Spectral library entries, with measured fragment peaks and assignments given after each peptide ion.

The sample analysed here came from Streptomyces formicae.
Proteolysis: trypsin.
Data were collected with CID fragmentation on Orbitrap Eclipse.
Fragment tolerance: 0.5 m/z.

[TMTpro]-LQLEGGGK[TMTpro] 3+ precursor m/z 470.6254
452.4	100
451.8	87 "b6++"
394.8	77 "b4++"
622.3	72 "y4"
508.3	71 "y2"
423.2	68 "b5++"
423.7	64
395.3	53
311.7	52 "y4++"
451.3	49 "y1"
565.3	45 "y3"
464.9	42 "prec-H2O+++"
418.7	42
546.3	35 "b2"
788.5	30 "b4"
623.4	28 "y4 isotope"
509.3	27 "y2 isotope"
659.4	26 "b3"
330.2	22
312.1	21
376.2	20 "y5++"
283.3	19 "y3++"
789.5	18 "b4 isotope"
660.4	18
566.3	18 "y3 isotope"
442.8	16 "b6-H2O++"
459.0	16
453.3	16
462.0	15
421.2	14
480.8	13 "b7++"
443.4	11
480.3	11
424.2	11
457.1	10
254.6	10 "y2++"
547.3	10 "b2 isotope"
330.7	9
421.8	9
394.4	9
Confidence: 99%

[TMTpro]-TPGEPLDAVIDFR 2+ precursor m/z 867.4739
1328.7	100 "y12"
832.8	81
1412.8	59 "b11"
720.4	45 "y6"
832.3	40
1014.5	38 "b7"
406.3	33 "b1"
322.2	33 "y2"
1045.5	24 "y9"
689.4	24 "b4"
841.2	23
849.3	22
1329.6	19 "y12 isotope"
1578.7	17
849.7	15
858.4	14 "prec-H2O++"
1576.7	12
818.5	12 "y7-NH3"
845.4	11
1573.8	11
841.6	10
1577.8	8
362.3	7
1579.9	7
746.3	7
855.8	6
822.9	6
848.7	6
795.9	6
831.5	6
1504.7	6
846.4	6
649.4	6 "y5"
663.3	5
832.0	5
1297.7	5 "b10"
846.0	5
451.3	5
1007.4	5
1413.6	5 "b11 isotope"
Confidence: 99%

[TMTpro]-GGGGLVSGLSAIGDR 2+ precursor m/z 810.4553
757.6	100
1464.7	42
1459.7	30
792.4	30
1465.7	28
1463.7	28
1462.8	27
1445.8	27 "b14"
801.5	20 "prec-H2O++"
745.5	18 "b6"
740.2	18
775.2	17
1461.7	15
848.5	14
646.4	13 "b5"
1460.7	12
792.8	12
667.4	11
1390.7	11
875.4	10 "y9"
1273.7	10 "b12"
1458.8	10
767.2	10
974.5	8 "y10"
789.3	7
451.3	7
736.8	7
1002.6	7 "b9"
783.9	7
853.4	7
788.4	6 "y8"
1135.0	6
832.4	6 "b7"
1258.6	6 "y14"
775.6	6
739.7	6
1137.1	5
618.4	5
1315.7	5
1446.7	5 "b14 isotope"
Confidence: 99%